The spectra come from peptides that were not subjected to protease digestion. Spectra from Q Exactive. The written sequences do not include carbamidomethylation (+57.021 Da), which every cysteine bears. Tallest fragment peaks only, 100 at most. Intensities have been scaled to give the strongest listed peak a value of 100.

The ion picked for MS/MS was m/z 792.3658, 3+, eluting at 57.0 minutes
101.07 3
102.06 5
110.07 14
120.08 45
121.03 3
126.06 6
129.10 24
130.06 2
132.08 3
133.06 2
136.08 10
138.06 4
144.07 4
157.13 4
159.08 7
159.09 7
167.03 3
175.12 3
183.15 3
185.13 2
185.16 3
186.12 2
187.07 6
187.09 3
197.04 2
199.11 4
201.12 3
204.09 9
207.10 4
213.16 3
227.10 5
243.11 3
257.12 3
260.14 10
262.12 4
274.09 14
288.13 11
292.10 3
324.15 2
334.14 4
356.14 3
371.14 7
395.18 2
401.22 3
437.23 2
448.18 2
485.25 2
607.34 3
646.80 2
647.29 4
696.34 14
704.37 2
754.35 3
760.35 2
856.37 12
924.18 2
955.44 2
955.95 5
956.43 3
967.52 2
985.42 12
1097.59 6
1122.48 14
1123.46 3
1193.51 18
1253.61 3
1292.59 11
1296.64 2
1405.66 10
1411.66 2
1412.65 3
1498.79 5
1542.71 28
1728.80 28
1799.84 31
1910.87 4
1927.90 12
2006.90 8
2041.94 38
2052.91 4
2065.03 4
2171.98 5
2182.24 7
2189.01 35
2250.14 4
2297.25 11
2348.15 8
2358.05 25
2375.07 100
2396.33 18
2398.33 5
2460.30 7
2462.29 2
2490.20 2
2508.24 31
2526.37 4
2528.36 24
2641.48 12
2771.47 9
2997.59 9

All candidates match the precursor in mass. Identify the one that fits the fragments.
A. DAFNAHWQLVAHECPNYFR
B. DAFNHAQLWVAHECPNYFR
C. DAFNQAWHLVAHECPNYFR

C (DAFNQAWHLVAHECPNYFR). Totals of matched b and y ions: 18 for A, 17 for B and 21 for C.

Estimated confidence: 99%
Fragment assignments: 102.06 imm. E, 110.07 imm. H, 120.08 imm. F, 136.08 imm. Y, 159.08 a2, 159.09 imm. W, 175.12 y1, 185.16 LV-CO internal, 187.07 b2, 213.16 LV internal, 243.11 NQ internal, 262.12 FN internal, 324.15 WH internal, 334.14 b3, 395.18 AWH internal, 437.23 WHL internal, 448.18 b4, 485.25 y3, 646.80 y10(2+), 696.34 y5, 760.35 b13(2+), 856.37 y6, 955.44 y15-H2O(2+), 955.95 y15-NH3(2+), 985.42 y7, 1122.48 y8, 1193.51 y9, 1253.61 b11, 1292.59 y10, 1405.66 y11, 1542.71 y12, 1728.80 y13, 1799.84 y14, 1910.87 y15-NH3, 1927.90 y15, 2041.94 y16, 2171.98 y17-NH3, 2189.01 y17, 2375.07 precursor